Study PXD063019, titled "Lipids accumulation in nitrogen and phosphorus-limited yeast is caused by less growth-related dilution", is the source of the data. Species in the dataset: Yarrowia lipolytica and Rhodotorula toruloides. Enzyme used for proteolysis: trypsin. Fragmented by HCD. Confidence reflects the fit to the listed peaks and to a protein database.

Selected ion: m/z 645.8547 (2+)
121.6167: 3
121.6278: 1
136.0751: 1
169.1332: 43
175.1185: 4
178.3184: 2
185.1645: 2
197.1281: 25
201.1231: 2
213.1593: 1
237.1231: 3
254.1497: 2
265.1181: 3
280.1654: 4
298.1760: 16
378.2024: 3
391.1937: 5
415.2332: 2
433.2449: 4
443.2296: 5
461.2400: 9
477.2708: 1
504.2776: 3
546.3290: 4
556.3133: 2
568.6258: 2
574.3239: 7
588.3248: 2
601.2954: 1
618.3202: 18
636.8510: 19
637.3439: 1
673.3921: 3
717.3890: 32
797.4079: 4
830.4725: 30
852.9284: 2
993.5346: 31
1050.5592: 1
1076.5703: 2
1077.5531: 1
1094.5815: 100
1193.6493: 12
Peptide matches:
1. PVTYLVNLSER	near certain, 99%
Theoretical neutral mass: 1289.6980 Da | Bond coverage: 9 of 10 | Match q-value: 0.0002
Assignments:
mz,ion
136.0751,imm Y
169.1332,a_2
175.1185,y_1
185.1645,int(LV-CO)
197.1281,b_2
201.1231,int(VT)
213.1593,int(LV)
237.1231,int(TY-CO)
265.1181,int(TY)
280.1654,b_3-H2O
298.1760,b_3
378.2024,int(TYL)
391.1937,y_3
433.2449,a_4
443.2296,b_4-H2O
461.2400,b_4
477.2708,int(VTYL)
504.2776,y_4
546.3290,a_5
556.3133,b_5-H2O
574.3239,b_5
588.3248,y_10-H2O²⁺
601.2954,y_5-NH3
618.3202,y_5
636.8510,parent-H2O²⁺
637.3439,parent-NH3²⁺
673.3921,b_6
717.3890,y_6
830.4725,y_7
993.5346,y_8
1076.5703,y_9-H2O
1077.5531,y_9-NH3
1094.5815,y_9
1193.6493,y_10